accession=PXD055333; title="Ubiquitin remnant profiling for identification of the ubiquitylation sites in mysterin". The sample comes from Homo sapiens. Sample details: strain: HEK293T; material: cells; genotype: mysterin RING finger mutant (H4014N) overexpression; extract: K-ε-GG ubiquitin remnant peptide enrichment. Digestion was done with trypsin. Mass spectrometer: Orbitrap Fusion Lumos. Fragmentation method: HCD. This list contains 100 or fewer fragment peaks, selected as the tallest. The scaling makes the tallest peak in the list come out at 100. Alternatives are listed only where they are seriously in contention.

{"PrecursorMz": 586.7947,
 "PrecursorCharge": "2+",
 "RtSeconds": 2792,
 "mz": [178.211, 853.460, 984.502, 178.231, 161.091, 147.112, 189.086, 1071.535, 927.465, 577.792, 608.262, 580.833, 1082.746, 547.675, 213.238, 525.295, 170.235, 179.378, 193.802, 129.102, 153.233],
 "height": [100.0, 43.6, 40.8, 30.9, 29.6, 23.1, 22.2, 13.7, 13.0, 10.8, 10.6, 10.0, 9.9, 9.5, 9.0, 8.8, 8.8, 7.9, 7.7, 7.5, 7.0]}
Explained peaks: y(1) at 147.112 | y(6) at 853.460 | y(7) at 984.502 | y(8) at 1071.535 | b(2) at 189.086 | y(1)-H2O at 129.102 | a(2) at 161.091 | p-H2O++ at 577.792
Potential peptides:
  TSMSK(gg)MFVK | 98%
Mods: a diglycine remnant of ubiquitin on K5 | Precursor mass error: +1.6 ppm | Backbone bonds with an ion: 4 of 8 | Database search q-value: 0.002 | Source protein: Sarcoplasmic/endoplasmic reticulum calcium ATPase 2 (ATP2A2, P16615) | Species: Homo sapiens | Observed mass: 1171.575 Da | Order taken from the database: S4-V8